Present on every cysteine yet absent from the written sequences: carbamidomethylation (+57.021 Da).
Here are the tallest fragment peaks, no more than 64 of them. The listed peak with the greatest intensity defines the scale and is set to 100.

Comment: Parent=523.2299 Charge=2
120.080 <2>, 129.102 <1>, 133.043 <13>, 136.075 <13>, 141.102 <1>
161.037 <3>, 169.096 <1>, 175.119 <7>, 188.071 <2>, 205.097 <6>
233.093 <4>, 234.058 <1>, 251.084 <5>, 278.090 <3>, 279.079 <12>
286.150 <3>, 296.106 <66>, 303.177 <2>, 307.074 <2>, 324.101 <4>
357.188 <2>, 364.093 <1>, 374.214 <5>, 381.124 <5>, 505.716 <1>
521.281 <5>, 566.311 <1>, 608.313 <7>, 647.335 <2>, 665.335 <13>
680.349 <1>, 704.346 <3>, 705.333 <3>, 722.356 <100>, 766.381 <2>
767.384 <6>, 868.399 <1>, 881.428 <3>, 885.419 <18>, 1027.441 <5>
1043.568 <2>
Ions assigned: immonium F 120.080, a1+ 133.043, immonium Y 136.075, y1+ 175.119, y2-NH3+ 286.150, a2+ 296.106, y2+ 303.177, b2+ 324.101, y3-NH3+ 357.188, y3+ 374.214, b3+ 381.124, y4+ 521.281, y5+ 608.313, y6+ 665.335, y7-H2O+ 704.346, y7-NH3+ 705.333, y7+ 722.356, y8-NH3+ 868.399, y8+ 885.419
Best hit: CYGGSFAQR
Certainty: near certain
Alternatives: -
Formula: C44H64N14O14S
Calculated mass: 1044.4447 Da
Precursor error: +0.5 ppm
Explained intensity: 81%
Precursor neutral mass: 1044.445 Da

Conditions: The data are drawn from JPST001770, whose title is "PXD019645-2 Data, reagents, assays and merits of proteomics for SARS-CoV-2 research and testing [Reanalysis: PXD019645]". The protease here was trypsin. The mass spectrometer was Orbitrap Fusion Lumos.